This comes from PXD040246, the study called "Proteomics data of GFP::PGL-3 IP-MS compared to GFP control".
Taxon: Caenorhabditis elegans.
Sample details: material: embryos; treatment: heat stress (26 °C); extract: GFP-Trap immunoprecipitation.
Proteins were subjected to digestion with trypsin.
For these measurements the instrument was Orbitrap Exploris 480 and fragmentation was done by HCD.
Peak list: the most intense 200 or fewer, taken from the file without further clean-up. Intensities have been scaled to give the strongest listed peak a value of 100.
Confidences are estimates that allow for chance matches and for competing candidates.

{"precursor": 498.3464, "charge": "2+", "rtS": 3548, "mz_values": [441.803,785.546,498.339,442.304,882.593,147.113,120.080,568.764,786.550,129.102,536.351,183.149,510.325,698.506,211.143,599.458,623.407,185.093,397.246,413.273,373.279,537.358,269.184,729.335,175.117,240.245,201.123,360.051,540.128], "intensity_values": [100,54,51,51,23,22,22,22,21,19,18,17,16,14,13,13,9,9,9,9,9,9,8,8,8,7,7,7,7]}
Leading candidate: LPSVILLLK
Certainty: 99%
Runners-up: none in contention
Chemical formula: C49H90N10O11
Monoisotopic mass: 994.6791 Da
Matched intensity: 70%
Backbone bonds with an ion: 7 of 8
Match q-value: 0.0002
From protein: Protein ECT2 (ect-2, Q9U364)
Residues: 522-530
Species: Caenorhabditis elegans
Measured neutral mass: 994.678 Da
Ions assigned:
441.803 y8(2+)
785.546 y7
442.304 y8(2+) 13C
882.593 y8
147.113 y1
786.550 y7 13C
129.102 y1-H2O
183.149 a2
510.325 b5
698.506 y6
211.143 b2
599.458 y5
623.407 b6
185.093 int PS
397.246 b4
413.273 int SVIL
373.279 y3